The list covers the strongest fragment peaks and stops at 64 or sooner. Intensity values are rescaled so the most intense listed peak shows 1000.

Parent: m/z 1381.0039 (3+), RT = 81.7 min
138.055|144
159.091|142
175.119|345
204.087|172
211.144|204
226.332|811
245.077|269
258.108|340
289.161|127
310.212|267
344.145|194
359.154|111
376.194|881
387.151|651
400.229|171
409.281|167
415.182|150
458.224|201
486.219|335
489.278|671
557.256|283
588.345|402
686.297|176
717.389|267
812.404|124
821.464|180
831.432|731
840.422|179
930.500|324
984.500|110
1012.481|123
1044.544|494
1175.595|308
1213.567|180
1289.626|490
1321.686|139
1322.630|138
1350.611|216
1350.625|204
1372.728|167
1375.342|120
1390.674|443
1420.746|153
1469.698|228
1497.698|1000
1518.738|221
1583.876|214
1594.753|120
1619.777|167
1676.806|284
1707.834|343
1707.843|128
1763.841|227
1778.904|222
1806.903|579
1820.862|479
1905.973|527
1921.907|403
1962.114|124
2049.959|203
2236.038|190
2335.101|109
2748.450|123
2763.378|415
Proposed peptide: AADEVAEGKLNDHFPLVVWQTGSGTQTNMNVNEVISNR
Match probability: 99%
Modifications: none
Chemical formula: C177H278N52O61S
Precursor error: -1.7 ppm
Explained intensity: 79%
Cleavages seen: 31 of 37
Protein match: Fumarate hydratase, mitochondrial (Fh, P14408)
Location: 120-157
Species: Rattus norvegicus
Residues whose order the peaks leave open: A1-D3, G8-L10, N11-D12, N28-M29
Identified fragments:
138.055|144 unassigned
159.091|142 imm W
175.119|345 y1
204.087|172 unassigned
211.144|204 int(PL)
226.332|811 unassigned
245.077|269 int(DE)
258.108|340 b3
289.161|127 y2
310.212|267 int(PLV)
344.145|194 int(DEV)
359.154|111 a4
376.194|881 y3
387.151|651 b4
400.229|171 unassigned
409.281|167 int(PLVV)
415.182|150 int(ADEV)
458.224|201 a5
486.219|335 b5
489.278|671 y4
557.256|283 b6
588.345|402 y5
686.297|176 b7
717.389|267 y6
812.404|124 unassigned
821.464|180 unassigned
831.432|731 y7
840.422|179 unassigned
930.500|324 y8
984.500|110 b10
1012.481|123 unassigned
1044.544|494 y9
1175.595|308 unassigned
1213.567|180 b12
1289.626|490 y11
1321.686|139 unassigned
1322.630|138 a13
1350.611|216 unassigned
1350.625|204 b13
1372.728|167 unassigned
1375.342|120 p-NH3^3
1390.674|443 y12
1420.746|153 unassigned
1469.698|228 a14
1497.698|1000 b14
1518.738|221 y13
1583.876|214 unassigned
1594.753|120 b15
1619.777|167 y14
1676.806|284 y15
1707.834|343 b16
1707.843|128 unassigned
1763.841|227 y16
1778.904|222 a17
1806.903|579 b17
1820.862|479 y17
1905.973|527 b18
1921.907|403 y18
1962.114|124 unassigned
2049.959|203 y19
2236.038|190 y20
2335.101|109 y21
2748.450|123 unassigned
2763.378|415 unassigned

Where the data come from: Sample from Rattus norvegicus. Experimental condition: strain: Brown Norway; material: visual cortex; treatment: orchiectomy. Proteolysis was carried out with trypsin. Mass spectrometer: Orbitrap Exploris 480.